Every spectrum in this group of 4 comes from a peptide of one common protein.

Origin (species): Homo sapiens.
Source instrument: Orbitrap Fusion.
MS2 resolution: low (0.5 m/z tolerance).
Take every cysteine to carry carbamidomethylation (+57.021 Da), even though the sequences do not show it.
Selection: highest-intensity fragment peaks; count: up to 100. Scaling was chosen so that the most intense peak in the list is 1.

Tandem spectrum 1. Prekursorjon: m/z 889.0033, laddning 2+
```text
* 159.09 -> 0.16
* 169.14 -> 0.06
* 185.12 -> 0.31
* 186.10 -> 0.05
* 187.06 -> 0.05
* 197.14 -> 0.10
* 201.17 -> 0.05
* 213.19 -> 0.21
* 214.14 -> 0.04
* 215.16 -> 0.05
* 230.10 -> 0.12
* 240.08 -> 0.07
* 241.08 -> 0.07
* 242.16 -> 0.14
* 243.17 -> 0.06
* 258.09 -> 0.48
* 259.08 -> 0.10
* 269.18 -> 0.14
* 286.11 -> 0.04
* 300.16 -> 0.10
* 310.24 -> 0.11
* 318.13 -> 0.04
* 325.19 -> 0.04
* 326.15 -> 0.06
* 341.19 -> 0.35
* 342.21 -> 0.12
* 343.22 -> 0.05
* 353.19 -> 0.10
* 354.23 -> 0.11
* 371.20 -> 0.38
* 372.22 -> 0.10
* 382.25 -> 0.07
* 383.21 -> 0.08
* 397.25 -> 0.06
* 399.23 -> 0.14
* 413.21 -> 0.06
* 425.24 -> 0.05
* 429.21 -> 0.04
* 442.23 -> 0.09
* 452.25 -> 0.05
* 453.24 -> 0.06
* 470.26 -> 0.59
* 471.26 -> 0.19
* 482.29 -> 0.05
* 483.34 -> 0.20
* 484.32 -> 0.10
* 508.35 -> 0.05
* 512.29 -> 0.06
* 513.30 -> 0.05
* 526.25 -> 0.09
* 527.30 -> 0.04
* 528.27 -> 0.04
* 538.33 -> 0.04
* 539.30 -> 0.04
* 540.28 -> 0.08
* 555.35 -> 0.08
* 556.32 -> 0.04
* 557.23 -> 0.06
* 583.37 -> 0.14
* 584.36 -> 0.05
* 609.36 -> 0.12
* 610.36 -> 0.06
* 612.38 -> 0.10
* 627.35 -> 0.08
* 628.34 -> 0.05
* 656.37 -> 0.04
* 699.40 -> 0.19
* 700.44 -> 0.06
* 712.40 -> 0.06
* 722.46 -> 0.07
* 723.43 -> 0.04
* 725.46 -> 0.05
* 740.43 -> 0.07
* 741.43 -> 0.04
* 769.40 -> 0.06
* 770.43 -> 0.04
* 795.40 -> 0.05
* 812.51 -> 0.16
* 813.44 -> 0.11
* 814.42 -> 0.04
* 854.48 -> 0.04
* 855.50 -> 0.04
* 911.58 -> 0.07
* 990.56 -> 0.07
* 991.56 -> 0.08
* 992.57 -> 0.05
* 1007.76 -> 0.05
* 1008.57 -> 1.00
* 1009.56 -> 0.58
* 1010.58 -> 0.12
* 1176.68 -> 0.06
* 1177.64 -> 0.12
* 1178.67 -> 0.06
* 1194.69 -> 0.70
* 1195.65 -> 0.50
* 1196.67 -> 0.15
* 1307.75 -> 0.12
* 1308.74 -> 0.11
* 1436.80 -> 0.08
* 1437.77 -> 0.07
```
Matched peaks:
* 269.18 = y(2) +NK(+8)
* 382.25 = y(3) +L
* 483.34 = y(4) +T
* 612.38 = y(5) +E
* 699.40 = y(6) +S
* 812.51 = y(7) +L
* 911.58 = y(8) +V
* 1008.57 = y(9) +P
* 1194.69 = y(10) +W
* 1307.75 = y(11) +I
* 1436.80 = y(12) +E
* 213.19 = b(2) +VI
* 341.19 = b(3) +Q
* 470.26 = b(4) +E
* 583.37 = b(5) +I
* 769.40 = b(6) +W
* 795.40 = y(7)-NH3
* 990.56 = y(9)-H2O
* 991.56 = y(9)-NH3
* 1176.68 = y(10)-H2O
* 1177.64 = y(10)-NH3
* 452.25 = b(4)-H2O
* 453.24 = b(4)-NH3
* 185.12 = a(2)
* 442.23 = a(4)
* 555.35 = a(5)
* 159.09 = W immonium
* 471.26 = b(4) iso1
* 584.36 = b(5) iso1
* 700.44 = y(6) iso1
* 992.57 = y(9)-NH3 iso1
* 1009.56 = y(9) iso1
* 1178.67 = y(10)-NH3 iso1
* 1195.65 = y(10) iso1
* 1308.74 = y(11) iso1
* 1437.77 = y(12) iso1
Candidate: VIQEIWPVLSETLNK(+8)
Reliability: 99%
Not ruled out: none

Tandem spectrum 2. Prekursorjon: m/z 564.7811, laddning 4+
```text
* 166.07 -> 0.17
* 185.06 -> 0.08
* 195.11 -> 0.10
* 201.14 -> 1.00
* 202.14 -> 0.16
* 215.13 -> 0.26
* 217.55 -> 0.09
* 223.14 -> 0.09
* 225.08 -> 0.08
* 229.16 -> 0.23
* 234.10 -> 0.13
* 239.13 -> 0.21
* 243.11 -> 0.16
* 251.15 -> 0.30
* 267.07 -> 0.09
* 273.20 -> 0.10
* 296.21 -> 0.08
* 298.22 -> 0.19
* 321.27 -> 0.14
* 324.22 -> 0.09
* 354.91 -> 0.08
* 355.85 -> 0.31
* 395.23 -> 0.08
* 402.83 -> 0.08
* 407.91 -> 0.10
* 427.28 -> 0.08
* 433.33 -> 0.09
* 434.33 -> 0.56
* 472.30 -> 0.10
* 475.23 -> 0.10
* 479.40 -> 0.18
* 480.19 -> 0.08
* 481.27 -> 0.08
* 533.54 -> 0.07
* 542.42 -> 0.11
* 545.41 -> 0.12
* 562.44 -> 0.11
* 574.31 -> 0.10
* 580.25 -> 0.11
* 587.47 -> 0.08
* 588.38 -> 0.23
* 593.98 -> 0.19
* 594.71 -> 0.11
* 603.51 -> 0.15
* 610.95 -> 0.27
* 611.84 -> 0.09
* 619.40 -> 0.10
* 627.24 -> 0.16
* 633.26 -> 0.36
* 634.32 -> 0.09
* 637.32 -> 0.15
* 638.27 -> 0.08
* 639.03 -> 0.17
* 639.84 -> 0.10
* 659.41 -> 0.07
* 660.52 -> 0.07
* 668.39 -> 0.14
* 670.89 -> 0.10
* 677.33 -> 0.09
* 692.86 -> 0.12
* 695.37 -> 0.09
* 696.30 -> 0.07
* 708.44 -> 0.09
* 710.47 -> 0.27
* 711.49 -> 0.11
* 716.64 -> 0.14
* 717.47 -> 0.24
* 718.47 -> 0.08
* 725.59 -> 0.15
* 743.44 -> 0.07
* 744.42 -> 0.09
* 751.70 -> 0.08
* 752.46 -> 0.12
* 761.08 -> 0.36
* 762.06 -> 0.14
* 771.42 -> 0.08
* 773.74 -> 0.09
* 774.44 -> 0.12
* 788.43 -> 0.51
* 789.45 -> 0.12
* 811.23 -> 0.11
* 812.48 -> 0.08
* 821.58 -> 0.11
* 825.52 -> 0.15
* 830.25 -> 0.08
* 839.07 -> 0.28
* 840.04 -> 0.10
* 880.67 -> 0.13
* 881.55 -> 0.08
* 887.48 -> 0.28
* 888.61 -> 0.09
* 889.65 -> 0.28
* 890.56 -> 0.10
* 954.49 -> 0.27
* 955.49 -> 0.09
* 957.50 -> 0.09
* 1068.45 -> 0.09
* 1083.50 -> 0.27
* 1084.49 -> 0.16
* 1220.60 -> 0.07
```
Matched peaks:
* 321.27 = y(2) +R(+10)K(+8)
* 434.33 = y(3) +L
* 710.47 = y(5) +FE
* 355.85 = y(5)++
* 825.52 = y(6) +D
* 954.49 = y(7) +E
* 1083.50 = y(8) +E
* 542.42 = y(8)++
* 1220.60 = y(9) +H
* 610.95 = y(9)++
* 668.39 = y(10)++ +D
* 725.59 = y(11)++ +N
* 761.08 = y(12)++ +A
* 889.65 = y(15)++ +TGV
* 229.16 = b(2) +DL
* 580.25 = b(5) +IHT
* 637.32 = b(6) +G
* 587.47 = b(11)++
* 545.41 = y(4)-H2O
* 659.41 = y(10)-H2O++
* 324.22 = b(3)-H2O
* 201.14 = a(2)
* 716.64 = b(13)++ or y(11)-H2O++
* 638.27 = b(6) iso1
* 711.49 = y(5) iso1
* 955.49 = y(7) iso1
* 1084.49 = y(8) iso1
Candidate: DLIHTGVANDHEEDFELR(+10)K(+8)
Reliability: 99%
Not ruled out: none

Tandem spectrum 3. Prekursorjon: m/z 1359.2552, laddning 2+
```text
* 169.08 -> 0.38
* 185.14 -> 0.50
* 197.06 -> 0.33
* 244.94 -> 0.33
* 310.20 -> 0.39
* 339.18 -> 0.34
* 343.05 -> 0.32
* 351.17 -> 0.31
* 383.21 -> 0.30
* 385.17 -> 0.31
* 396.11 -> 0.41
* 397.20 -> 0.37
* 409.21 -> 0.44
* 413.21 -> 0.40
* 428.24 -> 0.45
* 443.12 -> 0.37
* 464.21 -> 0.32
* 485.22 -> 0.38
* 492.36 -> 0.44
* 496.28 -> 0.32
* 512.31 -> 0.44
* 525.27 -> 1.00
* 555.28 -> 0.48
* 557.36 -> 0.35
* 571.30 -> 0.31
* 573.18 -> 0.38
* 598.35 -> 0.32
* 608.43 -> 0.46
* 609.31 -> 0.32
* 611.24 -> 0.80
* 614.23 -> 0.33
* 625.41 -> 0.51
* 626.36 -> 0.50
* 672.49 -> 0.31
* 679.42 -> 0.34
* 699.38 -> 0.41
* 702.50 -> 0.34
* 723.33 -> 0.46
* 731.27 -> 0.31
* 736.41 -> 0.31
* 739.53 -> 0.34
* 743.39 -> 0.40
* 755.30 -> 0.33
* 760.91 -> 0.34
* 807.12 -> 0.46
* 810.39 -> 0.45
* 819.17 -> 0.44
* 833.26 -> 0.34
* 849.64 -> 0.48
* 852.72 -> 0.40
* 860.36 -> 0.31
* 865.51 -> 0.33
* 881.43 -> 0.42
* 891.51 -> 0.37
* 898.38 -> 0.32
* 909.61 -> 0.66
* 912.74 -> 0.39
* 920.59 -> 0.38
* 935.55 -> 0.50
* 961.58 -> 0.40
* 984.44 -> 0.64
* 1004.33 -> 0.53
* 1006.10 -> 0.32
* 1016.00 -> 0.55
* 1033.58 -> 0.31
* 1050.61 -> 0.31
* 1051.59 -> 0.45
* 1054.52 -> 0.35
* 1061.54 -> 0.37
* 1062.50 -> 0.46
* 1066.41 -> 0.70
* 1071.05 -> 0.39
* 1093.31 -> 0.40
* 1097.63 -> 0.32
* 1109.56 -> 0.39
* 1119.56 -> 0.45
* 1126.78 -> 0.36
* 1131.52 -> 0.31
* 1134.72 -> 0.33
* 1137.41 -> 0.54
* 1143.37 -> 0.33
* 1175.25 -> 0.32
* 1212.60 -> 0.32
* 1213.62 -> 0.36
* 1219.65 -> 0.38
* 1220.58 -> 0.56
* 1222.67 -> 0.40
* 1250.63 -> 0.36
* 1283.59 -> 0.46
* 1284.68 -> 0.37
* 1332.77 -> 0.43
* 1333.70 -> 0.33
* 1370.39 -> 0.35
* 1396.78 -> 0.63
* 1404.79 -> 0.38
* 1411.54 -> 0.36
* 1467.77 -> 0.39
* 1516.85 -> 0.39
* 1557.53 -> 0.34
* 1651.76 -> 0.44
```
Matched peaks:
* 428.24 = y(3) +SWK(+8)
* 525.27 = y(4) +P
* 984.44 = y(8)
* 1097.63 = y(9) +L
* 1212.60 = y(10) +D
* 1283.59 = y(11) +A
* 1396.78 = y(12) +I
* 1467.77 = y(13) +A
* 1651.76 = y(15) +AL
* 413.21 = b(4)
* 512.31 = b(5) +V
* 625.41 = b(6) +I
* 1066.41 = b(10)
* 1137.41 = b(11) +A
* 1250.63 = b(12) +L
* 1119.56 = b(11)-H2O
* 1284.68 = y(11) iso1
Candidate: DLSPVIVTQLALAIADLALQM(ox)PSWK(+8)
Reliability: 99%
Not ruled out: none

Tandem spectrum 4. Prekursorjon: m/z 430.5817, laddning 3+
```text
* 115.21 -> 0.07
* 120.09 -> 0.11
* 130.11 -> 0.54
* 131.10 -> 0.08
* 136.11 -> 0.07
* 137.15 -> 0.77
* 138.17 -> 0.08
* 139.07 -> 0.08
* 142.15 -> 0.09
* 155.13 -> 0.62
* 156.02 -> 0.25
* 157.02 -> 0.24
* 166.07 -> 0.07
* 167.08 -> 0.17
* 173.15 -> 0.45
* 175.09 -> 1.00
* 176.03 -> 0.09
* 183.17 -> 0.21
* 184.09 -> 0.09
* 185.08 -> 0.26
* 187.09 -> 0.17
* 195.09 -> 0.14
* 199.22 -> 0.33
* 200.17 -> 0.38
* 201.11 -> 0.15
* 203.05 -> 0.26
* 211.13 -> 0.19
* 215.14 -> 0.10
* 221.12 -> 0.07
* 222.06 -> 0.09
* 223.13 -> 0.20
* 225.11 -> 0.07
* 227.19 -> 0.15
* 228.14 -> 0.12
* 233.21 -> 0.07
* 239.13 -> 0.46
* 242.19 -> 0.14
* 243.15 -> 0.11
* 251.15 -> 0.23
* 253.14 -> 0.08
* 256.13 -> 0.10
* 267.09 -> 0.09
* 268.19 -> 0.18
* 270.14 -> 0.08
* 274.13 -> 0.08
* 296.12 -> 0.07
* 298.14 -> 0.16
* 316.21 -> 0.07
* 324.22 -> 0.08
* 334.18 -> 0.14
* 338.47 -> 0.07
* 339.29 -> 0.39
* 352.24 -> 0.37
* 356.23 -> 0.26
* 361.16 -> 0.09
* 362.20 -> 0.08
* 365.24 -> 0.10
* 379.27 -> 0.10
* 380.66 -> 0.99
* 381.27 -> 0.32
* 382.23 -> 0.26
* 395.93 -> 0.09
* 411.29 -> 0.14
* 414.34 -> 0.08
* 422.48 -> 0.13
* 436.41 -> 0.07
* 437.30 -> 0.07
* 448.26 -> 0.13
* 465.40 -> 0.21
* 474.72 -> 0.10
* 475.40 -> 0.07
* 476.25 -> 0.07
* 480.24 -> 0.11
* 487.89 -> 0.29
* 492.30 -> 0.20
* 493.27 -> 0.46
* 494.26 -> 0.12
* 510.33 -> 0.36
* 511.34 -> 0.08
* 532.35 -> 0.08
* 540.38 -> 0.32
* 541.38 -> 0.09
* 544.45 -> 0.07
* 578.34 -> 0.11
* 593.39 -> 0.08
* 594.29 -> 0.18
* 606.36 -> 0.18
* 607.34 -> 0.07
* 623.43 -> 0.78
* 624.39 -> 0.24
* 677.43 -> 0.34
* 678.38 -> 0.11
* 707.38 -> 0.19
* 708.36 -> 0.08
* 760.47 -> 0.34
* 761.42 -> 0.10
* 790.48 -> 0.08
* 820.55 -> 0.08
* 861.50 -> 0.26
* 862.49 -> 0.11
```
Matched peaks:
* 155.13 = y(1) +K(+8)
* 268.19 = y(2) +L
* 382.23 = y(3) +N
* 510.33 = y(4) +Q
* 623.43 = y(5) +I
* 760.47 = y(6) +H
* 380.66 = y(6)++
* 861.50 = y(7) +T
* 487.89 = y(8)++ +L
* 544.45 = y(9)++ +L
* 203.05 = b(2) +DS
* 316.21 = b(3) +L
* 334.18 = b(6)++ +LTH
* 137.15 = y(1)-H2O
* 251.15 = y(2)-NH3
* 365.24 = y(3)-NH3
* 492.30 = y(4)-H2O
* 185.08 = b(2)-H2O
* 298.14 = b(3)-H2O
* 175.09 = a(2)
* 511.34 = y(4) iso1
* 624.39 = y(5) iso1
* 761.42 = y(6) iso1
* 862.49 = y(7) iso1
Candidate: DSLLTHIQNLK(+8)
Reliability: 99%
Not ruled out: none

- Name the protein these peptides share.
  Transportin-3 (TNPO3, Q9Y5L0).

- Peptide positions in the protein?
  DSLLTHIQNLK (88-98), DLSPVIVTQLALAIADLALQMPSWK (99-123), VIQEIWPVLSETLNK (637-651), DLIHTGVANDHEEDFELRK (801-819).

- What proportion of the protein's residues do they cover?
  Coverage: 70 of 923 residues, 8%.